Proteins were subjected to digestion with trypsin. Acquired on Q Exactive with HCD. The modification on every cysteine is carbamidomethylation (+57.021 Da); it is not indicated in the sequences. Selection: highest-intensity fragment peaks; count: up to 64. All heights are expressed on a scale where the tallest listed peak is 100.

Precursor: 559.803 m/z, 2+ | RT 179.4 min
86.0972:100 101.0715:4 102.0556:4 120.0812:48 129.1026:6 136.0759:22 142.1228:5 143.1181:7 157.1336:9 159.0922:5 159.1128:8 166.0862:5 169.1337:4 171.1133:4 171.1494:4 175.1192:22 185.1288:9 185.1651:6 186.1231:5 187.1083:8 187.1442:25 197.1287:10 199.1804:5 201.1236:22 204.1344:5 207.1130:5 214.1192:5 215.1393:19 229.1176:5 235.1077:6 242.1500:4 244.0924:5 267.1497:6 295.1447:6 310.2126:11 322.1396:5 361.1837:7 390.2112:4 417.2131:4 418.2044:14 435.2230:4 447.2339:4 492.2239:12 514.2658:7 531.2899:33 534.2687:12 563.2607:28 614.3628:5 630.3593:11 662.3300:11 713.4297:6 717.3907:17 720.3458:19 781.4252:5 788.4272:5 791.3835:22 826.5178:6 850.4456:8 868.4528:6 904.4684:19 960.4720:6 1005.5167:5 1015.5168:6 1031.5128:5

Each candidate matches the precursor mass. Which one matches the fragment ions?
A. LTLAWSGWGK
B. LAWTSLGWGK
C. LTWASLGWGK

Option A.

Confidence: 99%
Fragment ions:
m/z 204.1344: y2+
m/z 390.2112: y3+
m/z 447.2339: y4+
m/z 534.2687: y5+
m/z 720.3458: y6+
m/z 791.3835: y7+
m/z 904.4684: y8+
m/z 1005.5167: y9+
m/z 215.1393: b2+
m/z 129.1026: y1-H2O+
m/z 186.1231: y2-H2O+
m/z 187.1083: y2-NH3+
m/z 197.1287: b2-H2O+
m/z 310.2126: b3-H2O+
m/z 187.1442: a2+
m/z 86.0972: Imm-L/I
m/z 159.0922: Imm-W